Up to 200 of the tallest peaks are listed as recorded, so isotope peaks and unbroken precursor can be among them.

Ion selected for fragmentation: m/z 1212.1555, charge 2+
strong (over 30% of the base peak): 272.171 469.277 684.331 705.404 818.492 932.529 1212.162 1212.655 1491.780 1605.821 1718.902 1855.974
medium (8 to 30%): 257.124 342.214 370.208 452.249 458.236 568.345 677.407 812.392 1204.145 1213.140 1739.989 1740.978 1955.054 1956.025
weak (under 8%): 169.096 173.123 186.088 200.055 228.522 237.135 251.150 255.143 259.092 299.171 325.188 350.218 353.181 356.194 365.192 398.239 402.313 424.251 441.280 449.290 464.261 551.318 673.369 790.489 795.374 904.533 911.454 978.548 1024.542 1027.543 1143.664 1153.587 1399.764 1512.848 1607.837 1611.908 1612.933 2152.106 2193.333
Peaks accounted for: 272.171: y2; 458.236: y4; 684.331: y6; 812.392: y7; 911.454: y8; 1024.542: y9; 1153.587: y10; 1491.780: y13; 1605.821: y14; 1718.902: y15; 1855.974: y16; 1955.054: y17; 1027.543: y18^2; 186.088: b2; 257.124: b3; 370.208: b4; 469.277: b5; 568.345: b6; 705.404: b7; 818.492: b8; 932.529: b9; 1399.764: b13; 1512.848: b14; 1611.908: b15; 1739.989: b16; 255.143: y2-17; 795.374: y7-17; 353.181: b4-17; 452.249: b5-17; 551.318: b6-17; 342.214: a4; 441.280: a5; 677.407: a7; 790.489: a8; 904.533: a9; 1212.162: p^2; 237.135: internal-VH; 251.150: internal-HL; 299.171: internal-NAL; 325.188: internal-LNP; 350.218: internal-VHL; 365.192: internal-HLN; 398.239: internal-NALV; 449.290: internal-LVVH; 464.261: internal-VHLN; 1212.655: p^2 isotope; 1740.978: b16 isotope
Sequence: ANALVVHLNPLQELVQPEGEPR
ID confidence: high, 99%
Theoretical neutral mass: 2422.2969 Da
Matched intensity: 92%
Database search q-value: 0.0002
Protein match: Isopentenyl-diphosphate delta-isomerase (fni, A0A060HHI3)
Organism: Nitrososphaera viennensis
Precursor neutral mass: 2422.296 Da
Order not fixed by the main ion series: A1-N2, P10-Q12, P17-E18, G19-E20, P21-R22

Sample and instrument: Sample: Nitrososphaera viennensis EN76. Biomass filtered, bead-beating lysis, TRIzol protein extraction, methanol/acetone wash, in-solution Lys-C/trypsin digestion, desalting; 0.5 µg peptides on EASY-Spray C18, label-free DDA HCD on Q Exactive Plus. Experimental condition: strain: EN76; material: cells; treatment: copper limitation (TETA chelator); time: 13 days; extract: TRIzol protein extract. Enzymatic digestion was performed using trypsin. For these measurements the instrument was Q Exactive Plus. Where isotope peaks gave a fragment's charge, it was converted to its singly charged m/z.